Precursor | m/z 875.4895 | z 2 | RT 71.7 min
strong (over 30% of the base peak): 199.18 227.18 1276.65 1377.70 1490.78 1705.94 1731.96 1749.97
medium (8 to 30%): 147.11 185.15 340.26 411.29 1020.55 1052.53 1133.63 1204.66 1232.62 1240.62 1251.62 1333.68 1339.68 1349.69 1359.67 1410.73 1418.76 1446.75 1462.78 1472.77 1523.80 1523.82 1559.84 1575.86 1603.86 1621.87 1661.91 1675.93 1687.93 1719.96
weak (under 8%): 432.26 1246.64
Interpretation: IILAVTSPNTIDTLIK with a calcium ion in place of two protons (+37.947 Da) (unlocalised)
P(correct): 90%
From protein: Vitellogenin (E1AW13)
Residues: 1419-1434
Labelled peaks: precursor (1749.97); b12 (1276.65); b13 (1377.70); a2 (199.18); b2 (227.18); b14 (1490.78); a13 (1349.69); b15 (1603.86); a14 (1462.78); a15 (1575.86); y9 (1052.53); y11 (1240.62); b3 (340.26); b13-H2O (1359.67); b4 (411.29); y1 (147.11); y14 (1523.80); b14-H2O (1472.77); y13 (1410.73); y12 (1339.68)

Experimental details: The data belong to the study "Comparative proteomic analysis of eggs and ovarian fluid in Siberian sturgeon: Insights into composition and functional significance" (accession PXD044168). Taxon: Acipenser baerii. Comparative proteomic study of eggs and ovarian fluid collected from the same five hormonally stimulated Siberian sturgeon females in the spawning season. The aim was to characterise the protein composition of both materials and identify differentially abundant proteins and their functions. Cleavage enzyme: trypsin. Instrument | Orbitrap Exploris 480.